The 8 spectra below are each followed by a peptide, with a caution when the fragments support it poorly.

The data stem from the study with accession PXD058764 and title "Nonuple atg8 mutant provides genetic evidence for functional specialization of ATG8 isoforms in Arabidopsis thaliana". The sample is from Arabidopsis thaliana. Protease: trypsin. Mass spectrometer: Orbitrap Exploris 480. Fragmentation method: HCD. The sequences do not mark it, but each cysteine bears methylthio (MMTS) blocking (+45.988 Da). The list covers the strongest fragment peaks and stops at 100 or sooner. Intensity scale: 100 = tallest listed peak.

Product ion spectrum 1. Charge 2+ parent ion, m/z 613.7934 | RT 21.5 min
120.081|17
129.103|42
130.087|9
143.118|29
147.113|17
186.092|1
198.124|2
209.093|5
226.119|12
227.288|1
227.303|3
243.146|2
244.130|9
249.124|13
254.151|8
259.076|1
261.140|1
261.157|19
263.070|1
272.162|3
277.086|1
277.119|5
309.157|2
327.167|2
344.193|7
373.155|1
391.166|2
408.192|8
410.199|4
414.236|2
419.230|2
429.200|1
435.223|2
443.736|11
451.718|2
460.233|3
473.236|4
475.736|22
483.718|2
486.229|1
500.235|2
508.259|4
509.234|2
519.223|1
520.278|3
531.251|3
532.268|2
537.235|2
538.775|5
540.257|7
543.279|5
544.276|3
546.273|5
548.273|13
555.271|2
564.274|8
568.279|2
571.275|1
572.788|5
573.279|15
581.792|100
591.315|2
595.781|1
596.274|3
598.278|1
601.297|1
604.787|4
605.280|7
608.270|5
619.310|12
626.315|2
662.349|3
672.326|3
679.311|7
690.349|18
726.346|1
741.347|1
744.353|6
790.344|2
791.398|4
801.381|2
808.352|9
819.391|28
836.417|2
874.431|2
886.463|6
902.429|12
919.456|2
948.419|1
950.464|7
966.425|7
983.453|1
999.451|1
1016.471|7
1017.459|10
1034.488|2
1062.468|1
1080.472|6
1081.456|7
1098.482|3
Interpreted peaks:
prec-CH4SO++: 581.792
y1-H2O: 129.103
b7: 819.391
y8++: 475.736
y2: 261.157
b6: 690.349
imm. F: 120.081
y1: 147.113
a2: 249.124
b4: 548.273
b8-CH4SO: 902.429
b5: 619.310
y8-CH4SO++: 443.736
y2-NH3: 244.130
y1-NH3: 130.087
y7: 808.352
internal EK[+14.0157]-H2O: 254.151
y3: 408.192
y8: 950.464
y3-CH4SO: 344.193
y9++: 540.257
b8: 966.425
prec-NH3++: 605.280
b9-CH4SO: 1016.471
y6: 679.311
b9: 1080.472
y8-CH4SO: 886.463
y7-CH4SO: 744.353
b2: 277.119
y5: 608.270
prec-H2O++: 604.787
y9-CH4SO++: 508.259
a7: 791.398
y4-CH4SO: 473.236
b7++: 410.199
y5-CH4SO: 544.276
internal EK[+14.0157]: 272.162
b4-NH3: 531.251
a6: 662.349
a4: 520.278
y4: 537.235
b8++: 483.718
a5: 591.315
y2-H2O: 243.146
b7-H2O: 801.381
y7-H2O: 790.344
b3: 419.230
y3-NH3: 391.166
internal K[+14.0157]EAA: 414.236
b8-H2O: 948.419
internal EM[+15.9949]-H2O: 259.076
internal EM[+15.9949]: 277.086
b9-H2O: 1062.468
b5-H2O: 601.297
y4-H2O: 519.223
Ranking:
#1 FEK[+14.0157]EAAEM[+15.9949]NK (0.90)
Elemental formula: C52H83N13O19S
Error: +6.0 ppm
Precursor neutral mass: 1225.572 Da
Residues the ladder does not order: none

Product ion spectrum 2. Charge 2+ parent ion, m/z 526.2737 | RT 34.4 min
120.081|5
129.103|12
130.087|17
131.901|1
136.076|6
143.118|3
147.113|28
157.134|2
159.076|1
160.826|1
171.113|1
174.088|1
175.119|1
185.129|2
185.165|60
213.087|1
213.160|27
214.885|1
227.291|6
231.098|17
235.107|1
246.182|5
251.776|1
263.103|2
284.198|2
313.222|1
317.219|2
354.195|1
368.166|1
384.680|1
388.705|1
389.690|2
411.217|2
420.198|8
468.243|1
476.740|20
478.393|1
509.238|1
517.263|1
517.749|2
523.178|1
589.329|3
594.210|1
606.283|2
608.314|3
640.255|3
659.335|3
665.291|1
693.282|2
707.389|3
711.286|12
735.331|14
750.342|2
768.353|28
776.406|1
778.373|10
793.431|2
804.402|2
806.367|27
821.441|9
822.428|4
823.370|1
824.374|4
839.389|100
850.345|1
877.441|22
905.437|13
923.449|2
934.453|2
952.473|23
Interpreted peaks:
y9: 839.389
a2: 185.165
y8: 768.353
y1: 147.113
b9: 806.367
b2: 213.160
y10: 952.473
a10: 877.441
y10++: 476.740
y1-NH3: 130.087
b8: 735.331
b10: 905.437
y1-H2O: 129.103
a9: 778.373
y9++: 420.198
y2: 246.182
internal AV-CO: 143.118
y8-H2O: 750.342
b3: 284.198
internal LA: 185.129
internal LA-CO: 157.134
y3: 317.219
y4: 468.243
internal AV: 171.113
y8++: 384.680
Ranking:
#1 VLAGGGEEAVK and a sodium ion in place of a proton (+21.982 Da), position not fixed by the fragments (0.90)
Precursor neutral mass: 1050.533 Da

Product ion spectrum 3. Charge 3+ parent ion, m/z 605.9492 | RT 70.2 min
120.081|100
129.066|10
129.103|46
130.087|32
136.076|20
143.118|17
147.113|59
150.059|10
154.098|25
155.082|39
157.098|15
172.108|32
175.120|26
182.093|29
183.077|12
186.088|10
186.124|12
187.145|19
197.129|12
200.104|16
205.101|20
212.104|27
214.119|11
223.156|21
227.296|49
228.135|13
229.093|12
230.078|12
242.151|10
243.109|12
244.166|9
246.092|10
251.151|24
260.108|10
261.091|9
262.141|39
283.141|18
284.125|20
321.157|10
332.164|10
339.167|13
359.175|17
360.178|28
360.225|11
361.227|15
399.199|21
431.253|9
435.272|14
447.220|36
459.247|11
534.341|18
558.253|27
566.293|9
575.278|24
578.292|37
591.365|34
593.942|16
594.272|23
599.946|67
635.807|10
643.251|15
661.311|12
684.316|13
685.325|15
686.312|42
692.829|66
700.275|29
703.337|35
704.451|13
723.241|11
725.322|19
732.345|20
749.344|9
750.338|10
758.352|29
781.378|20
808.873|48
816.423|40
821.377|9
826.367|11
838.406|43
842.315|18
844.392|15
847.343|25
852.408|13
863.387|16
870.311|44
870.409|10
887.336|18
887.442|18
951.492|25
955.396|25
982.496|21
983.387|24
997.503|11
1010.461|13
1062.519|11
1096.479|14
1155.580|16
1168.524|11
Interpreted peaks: no ion series assigned
Ranking: unidentified
Precursor neutral mass: 1814.826 Da

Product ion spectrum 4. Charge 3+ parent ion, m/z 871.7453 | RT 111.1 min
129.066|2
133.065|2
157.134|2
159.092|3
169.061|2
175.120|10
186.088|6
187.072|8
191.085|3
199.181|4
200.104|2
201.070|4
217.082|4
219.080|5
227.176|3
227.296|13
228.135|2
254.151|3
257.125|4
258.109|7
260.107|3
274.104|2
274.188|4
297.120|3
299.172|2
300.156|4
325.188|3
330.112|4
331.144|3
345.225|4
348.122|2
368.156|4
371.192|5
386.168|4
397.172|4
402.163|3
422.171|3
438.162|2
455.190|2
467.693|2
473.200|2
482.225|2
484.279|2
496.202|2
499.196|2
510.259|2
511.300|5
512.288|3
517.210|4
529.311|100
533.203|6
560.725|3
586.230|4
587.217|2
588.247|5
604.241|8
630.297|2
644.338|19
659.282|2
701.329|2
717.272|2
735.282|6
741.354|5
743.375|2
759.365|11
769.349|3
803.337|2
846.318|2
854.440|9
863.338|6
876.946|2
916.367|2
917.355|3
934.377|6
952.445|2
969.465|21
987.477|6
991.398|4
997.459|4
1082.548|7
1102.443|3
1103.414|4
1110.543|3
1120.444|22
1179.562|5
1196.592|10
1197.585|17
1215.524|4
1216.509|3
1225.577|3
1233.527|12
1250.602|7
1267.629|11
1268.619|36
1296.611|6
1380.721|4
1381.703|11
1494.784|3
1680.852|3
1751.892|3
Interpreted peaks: no ion series assigned
Ranking: unassigned
Precursor neutral mass: 2612.214 Da

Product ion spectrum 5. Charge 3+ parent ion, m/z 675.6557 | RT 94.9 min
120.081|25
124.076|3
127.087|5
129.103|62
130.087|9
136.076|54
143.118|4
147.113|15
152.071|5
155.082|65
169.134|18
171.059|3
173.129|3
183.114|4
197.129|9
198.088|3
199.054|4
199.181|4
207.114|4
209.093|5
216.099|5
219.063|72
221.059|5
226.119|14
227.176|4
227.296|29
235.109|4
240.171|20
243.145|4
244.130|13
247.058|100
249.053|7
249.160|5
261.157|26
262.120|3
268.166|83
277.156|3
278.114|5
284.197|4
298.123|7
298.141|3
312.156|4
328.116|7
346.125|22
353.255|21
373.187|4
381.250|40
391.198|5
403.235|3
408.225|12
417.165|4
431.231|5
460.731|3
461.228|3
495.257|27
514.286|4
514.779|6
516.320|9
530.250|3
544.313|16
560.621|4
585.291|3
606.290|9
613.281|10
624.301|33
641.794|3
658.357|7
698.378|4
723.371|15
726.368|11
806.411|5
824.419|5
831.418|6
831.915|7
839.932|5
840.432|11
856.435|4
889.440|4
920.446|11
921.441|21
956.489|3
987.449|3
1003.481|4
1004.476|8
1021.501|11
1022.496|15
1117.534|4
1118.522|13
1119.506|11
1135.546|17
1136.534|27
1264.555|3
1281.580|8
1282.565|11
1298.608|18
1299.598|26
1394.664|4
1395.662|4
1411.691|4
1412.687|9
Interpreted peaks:
b2: 247.058
internal PGI: 268.166
a2: 219.063
internal PG: 155.082
y1-H2O: 129.103
imm. Y: 136.076
internal PGIL: 381.250
y5: 624.301
y4: 495.257
y10: 1136.534
y11: 1299.598
y2: 261.157
imm. F: 120.081
b3: 346.125
y8: 921.441
internal PV-CO: 169.134
internal PGILY: 544.313
y9: 1022.496
y1: 147.113
y6: 723.371
y10-H2O: 1118.522
y2-NH3: 244.130
y3: 408.225
y11-NH3: 1282.565
b7: 726.368
y15++: 840.432
y10-NH3: 1119.506
b6: 613.281
internal PV: 197.129
y1-NH3: 130.087
y5-H2O: 606.290
y12: 1412.687
y9-H2O: 1004.476
y11-H2O: 1281.580
b3-H2O: 328.116
y15-NH3++: 831.915
internal PGILYN: 658.357
y15-H2O++: 831.418
internal LY-CO: 249.160
y7-H2O: 806.411
y3-NH3: 391.198
internal PG-CO: 127.087
internal YN: 278.114
y7: 824.419
internal NT: 216.099
internal SF-CO: 207.114
a7: 698.378
b9: 1003.481
y12-NH3: 1395.662
y15+++: 560.621
internal IL: 227.176
internal GIL: 284.197
b8: 889.440
y2-H2O: 243.145
y12-H2O: 1394.664
internal IL-CO: 199.181
internal SF: 235.109
internal N[-17.0265]TV: 298.141
a6: 585.291
internal LY: 277.156
internal NT-H2O: 198.088
y8++: 461.228
y11-NH3++: 641.794
internal FN: 262.120
Ranking:
#1 CPVPGILYNTN[-17.0265]TVESFNK (0.75)
Precursor neutral mass: 2023.945 Da

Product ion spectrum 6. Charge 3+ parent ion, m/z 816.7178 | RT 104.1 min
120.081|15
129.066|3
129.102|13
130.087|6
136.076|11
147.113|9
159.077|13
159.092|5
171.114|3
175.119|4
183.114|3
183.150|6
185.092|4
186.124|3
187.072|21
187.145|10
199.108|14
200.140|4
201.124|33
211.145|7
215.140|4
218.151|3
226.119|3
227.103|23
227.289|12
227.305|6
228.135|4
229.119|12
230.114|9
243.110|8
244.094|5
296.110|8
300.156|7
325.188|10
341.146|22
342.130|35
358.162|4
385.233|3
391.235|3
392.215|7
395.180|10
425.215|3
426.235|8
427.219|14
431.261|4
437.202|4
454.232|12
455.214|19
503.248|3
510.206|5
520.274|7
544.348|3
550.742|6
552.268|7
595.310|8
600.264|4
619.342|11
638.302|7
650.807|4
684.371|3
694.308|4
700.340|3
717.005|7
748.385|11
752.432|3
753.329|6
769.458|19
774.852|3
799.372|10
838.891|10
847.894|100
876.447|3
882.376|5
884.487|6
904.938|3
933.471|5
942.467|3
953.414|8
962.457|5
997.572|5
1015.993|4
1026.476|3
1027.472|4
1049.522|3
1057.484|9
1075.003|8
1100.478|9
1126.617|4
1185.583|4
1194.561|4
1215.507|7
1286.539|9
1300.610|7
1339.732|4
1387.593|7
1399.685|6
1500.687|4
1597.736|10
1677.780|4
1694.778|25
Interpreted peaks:
y15++: 847.894
internal PEN[+0.9840]: 342.130
y15: 1694.778
b2: 187.072
internal IPEN[+0.9840]: 455.214
imm. F: 120.081
a2: 159.077
y1-H2O: 129.102
y14++: 799.372
y14: 1597.736
y15-H2O++: 838.891
y3: 395.180
y1: 147.113
y9: 1100.478
y11: 1286.539
y8: 953.414
y19++: 1075.003
y2: 296.110
internal PPLTAD: 595.310
b3: 300.156
y19+++: 717.005
y10: 1215.507
y12: 1387.593
y5: 638.302
internal PEN[+0.9840]LP: 552.268
y9++: 550.742
y6: 753.329
y1-NH3: 130.087
y4: 510.206
y7: 882.376
y13: 1500.687
internal EN[+0.9840]L: 358.162
y12++: 694.308
y18++: 1026.476
Ranking:
#1 DAIPEN[+0.9840]LPPLTADFAEDKDVCK (0.90)
Elemental formula: C106H166N24O38S2
Error: +3.2 ppm
From protein: Albumin (ALB, P02769)
Protein positions: 319-340
Precursor neutral mass: 2447.132 Da
Residues the ladder does not order: D1-A2, E5-L7

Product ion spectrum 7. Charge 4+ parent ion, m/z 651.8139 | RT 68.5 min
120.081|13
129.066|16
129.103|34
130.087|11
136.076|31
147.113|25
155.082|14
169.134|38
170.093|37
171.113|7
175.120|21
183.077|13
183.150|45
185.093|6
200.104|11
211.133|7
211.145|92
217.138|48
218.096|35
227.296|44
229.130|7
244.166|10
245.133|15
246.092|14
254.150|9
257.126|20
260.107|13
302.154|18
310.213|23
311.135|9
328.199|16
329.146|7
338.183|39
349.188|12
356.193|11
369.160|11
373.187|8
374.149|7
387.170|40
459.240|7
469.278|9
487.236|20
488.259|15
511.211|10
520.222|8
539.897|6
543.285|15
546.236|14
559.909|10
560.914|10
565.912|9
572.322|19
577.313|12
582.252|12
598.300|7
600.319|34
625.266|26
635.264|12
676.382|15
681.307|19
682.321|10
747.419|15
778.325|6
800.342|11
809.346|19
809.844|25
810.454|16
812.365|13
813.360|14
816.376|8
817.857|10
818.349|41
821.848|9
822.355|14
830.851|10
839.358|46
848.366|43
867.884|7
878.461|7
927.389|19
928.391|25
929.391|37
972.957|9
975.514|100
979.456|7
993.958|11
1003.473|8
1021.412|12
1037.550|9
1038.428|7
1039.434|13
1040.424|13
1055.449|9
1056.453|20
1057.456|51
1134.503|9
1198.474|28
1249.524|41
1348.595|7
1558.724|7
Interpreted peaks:
a2: 217.138
y14-H2O++: 839.358
y14++: 848.366
y1-H2O: 129.103
b7: 600.319
imm. Y: 136.076
y1: 147.113
a7: 572.322
b3: 302.154
b9: 810.454
b2: 245.133
y4: 546.236
y17-H2O++: 993.958
y1-NH3: 130.087
y14+++: 565.912
Ranking:
#1 IMGAAGVPLVP[+15.9949]GYHGHEQDIDHM[+15.9949]K (0.15)
#2 IMGAAGVPLVPGYHGH[+15.9949]EQDIDHM[+15.9949]K (0.05)
#3 IMGAAGVPLVPGYH[+15.9949]GHEQDIDHM[+15.9949]K (0.05)
Localization is not certain.
Precursor neutral mass: 2603.226 Da

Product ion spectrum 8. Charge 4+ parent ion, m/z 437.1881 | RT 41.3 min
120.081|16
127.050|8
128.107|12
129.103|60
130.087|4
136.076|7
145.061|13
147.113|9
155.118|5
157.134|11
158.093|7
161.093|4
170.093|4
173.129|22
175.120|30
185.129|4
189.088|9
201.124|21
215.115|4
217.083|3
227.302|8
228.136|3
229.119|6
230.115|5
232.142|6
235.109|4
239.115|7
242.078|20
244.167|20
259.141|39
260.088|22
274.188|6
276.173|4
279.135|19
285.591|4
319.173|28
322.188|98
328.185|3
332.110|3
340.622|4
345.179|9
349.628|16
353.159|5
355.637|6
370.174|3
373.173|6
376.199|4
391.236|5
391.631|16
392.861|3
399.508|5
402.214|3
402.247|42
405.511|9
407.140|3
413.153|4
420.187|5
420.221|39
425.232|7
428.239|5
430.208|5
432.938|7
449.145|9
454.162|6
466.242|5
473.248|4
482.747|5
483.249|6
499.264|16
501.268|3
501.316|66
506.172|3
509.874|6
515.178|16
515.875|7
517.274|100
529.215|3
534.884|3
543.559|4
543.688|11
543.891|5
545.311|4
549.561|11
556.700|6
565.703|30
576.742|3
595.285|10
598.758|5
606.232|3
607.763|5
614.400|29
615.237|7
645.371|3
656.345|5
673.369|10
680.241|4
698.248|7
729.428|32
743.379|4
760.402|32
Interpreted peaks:
y5: 517.274
y5++: 259.141
y4: 420.221
y1: 175.120
y3: 319.173
a2: 173.129
b2: 201.124
y5-H2O: 499.264
imm. F: 120.081
y15+++: 549.561
y11+++: 405.511
y14+++: 515.875
internal PD[+37.9469]DGFK: 698.248
y8++: 425.232
b11++: 615.237
y1-NH3: 158.093
y2: 232.142
y11-H2O++: 598.758
y11++: 607.763
y9++: 482.747
y2-NH3: 215.115
internal SED: 332.110
y4-H2O: 402.214
y6: 645.371
b11-H2O++: 606.232
Ranking:
#1 VTSEDPDDGFKPTSGR with a calcium ion in place of two protons (+37.947 Da); the site is not settled (0.90)
Precursor neutral mass: 1744.723 Da